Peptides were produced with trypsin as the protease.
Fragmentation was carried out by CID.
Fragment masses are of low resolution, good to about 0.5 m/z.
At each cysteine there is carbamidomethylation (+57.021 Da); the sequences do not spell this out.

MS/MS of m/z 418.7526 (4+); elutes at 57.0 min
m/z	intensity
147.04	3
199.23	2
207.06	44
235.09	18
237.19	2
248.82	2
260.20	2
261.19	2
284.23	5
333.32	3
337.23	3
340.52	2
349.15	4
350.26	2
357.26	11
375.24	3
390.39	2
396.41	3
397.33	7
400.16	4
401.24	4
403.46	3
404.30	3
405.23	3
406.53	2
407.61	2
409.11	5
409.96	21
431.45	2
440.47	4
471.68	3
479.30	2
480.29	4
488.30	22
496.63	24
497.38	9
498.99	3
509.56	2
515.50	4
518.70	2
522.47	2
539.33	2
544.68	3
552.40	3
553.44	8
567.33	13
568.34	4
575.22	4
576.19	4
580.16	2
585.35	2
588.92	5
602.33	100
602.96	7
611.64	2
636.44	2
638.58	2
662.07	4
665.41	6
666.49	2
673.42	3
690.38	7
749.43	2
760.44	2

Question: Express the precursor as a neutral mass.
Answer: The m/z less the proton mass (1.00728), all multiplied by 4, is 1670.981 Da.

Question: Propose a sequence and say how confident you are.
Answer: HVITANKDLLAVHLK
How sure: 99%
Runners-up: n/a

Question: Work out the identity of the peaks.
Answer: 147.04 (y1), 567.33 (y5), 662.07 (y12^2), 237.19 (b2), 602.33 (y11-H2O^2), 496.63 (b9^2 or y4), 568.34 (y5 M+1)

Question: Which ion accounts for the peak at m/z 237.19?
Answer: m/z 237.19 is b2: the first 2 residues (HV), charge 1+.

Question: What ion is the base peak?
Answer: That peak, m/z 602.33, is y11-H2O^2: the last 11 residues (ANKDLLAVHLK), charge 2+ after loss of water.

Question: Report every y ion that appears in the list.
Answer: y1, y5 and y12.